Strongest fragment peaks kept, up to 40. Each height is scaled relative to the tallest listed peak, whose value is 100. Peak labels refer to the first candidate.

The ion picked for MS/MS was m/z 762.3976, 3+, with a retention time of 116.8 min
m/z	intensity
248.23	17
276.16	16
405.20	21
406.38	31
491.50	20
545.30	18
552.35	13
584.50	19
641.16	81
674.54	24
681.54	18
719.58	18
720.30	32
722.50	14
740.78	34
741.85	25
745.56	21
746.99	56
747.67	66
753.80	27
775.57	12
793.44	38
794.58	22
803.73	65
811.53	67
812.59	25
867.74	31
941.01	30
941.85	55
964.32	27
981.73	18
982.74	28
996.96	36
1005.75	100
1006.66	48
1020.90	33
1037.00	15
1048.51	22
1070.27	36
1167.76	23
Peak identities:
674.54,y6
811.53,y7 +H
406.38,y7^2
981.73,y9 +GI
491.50,y9^2
1167.76,y11 +GE
584.50,y11^2
641.16,y12^2 +I
746.99,y14^2 +PD
803.73,y15^2 +L
867.74,y16^2 +K
941.01,y17^2 +F
1005.75,y18^2 +E
276.16,b2 +(cam)-AF
405.20,b3 +E
552.35,b4 +F
793.44,b6 +KL
681.54,b12^2
964.32,b17^2
1020.90,b18^2 +I
1070.27,b19^2 +V
775.57,b6-18
248.23,a2
812.59,y7 iso1
Putative peptide: (cam)-AFEFKLPDIGEGIHEGEIVK
Estimated confidence: 0.70
Close rivals: none of these (0.30)

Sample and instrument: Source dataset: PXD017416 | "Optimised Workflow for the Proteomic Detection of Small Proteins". Sample source (organism): Bacillus subtilis subsp. subtilis str. 168. Conditions of this sample: strain: 168 trp+; material: cells; extract: Lys-C digest; method: LTQ Orbitrap Elite, CID. Note that fragmentation was by CID. Fragments were measured at unit resolution, so match them within 0.5 m/z.